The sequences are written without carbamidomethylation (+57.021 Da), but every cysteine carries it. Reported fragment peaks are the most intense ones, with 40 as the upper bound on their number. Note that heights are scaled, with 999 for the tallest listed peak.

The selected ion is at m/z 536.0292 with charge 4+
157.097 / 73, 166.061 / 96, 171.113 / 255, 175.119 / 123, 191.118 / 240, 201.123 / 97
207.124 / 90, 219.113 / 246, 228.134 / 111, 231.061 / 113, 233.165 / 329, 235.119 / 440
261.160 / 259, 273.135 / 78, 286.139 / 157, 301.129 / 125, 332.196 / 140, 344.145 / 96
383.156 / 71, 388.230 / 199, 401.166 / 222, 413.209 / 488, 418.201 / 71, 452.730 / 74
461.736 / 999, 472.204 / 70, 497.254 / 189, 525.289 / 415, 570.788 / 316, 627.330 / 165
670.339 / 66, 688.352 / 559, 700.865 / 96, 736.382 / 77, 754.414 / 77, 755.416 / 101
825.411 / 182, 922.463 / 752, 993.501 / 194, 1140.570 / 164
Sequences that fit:
#1 AVDDLGVAFLFAPHYHGGVR (0.99)
Modifications: none
Theoretical neutral mass: 2140.0854 Da
Matched intensity: 93%
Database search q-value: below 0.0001
Source protein: Anthranilate phosphoribosyltransferase (trpD, B6EJA5)
Location: 143-162
Neutral mass: 2140.088 Da
Order taken from the database: A1-V2, L5-V7, G17-V19
Fragment assignments: 461.736 = y8++, 922.463 = y8+, 688.352 = y6+, 413.209 = y7++, 235.119 = internal PH, 525.289 = y5+, 233.165 = internal FL-CO, 570.788 = y10++, 261.160 = internal FL, 171.113 = b2+, 219.113 = internal AF, 191.118 = internal AF-CO, 401.166 = b4+, 388.230 = y4+, 993.501 = y9+, 497.254 = y9++, 825.411 = y7+, 627.330 = y11++, 1140.570 = y10+, 286.139 = b3+, 332.196 = internal AFL, 301.129 = internal HY, 175.119 = y1+, 231.061 = internal DD, 228.134 = internal GVA, 700.865 = y12++, 344.145 = internal DDL, 207.124 = internal PH-CO, 273.135 = internal HY-CO, 736.382 = y13++, 157.097 = internal GV, 383.156 = b4-H2O+, 670.339 = b7+

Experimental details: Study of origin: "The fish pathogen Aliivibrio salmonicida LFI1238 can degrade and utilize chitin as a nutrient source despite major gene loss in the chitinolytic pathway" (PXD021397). Taxonomy: Aliivibrio salmonicida LFI1238. Sample conditions: strain: LFI1238; medium: minimal medium with 1% beta-chitin as sole carbon source; time: mid-exponential phase. Digestion was done with trypsin. Which instrument and fragmentation? Q Exactive and HCD.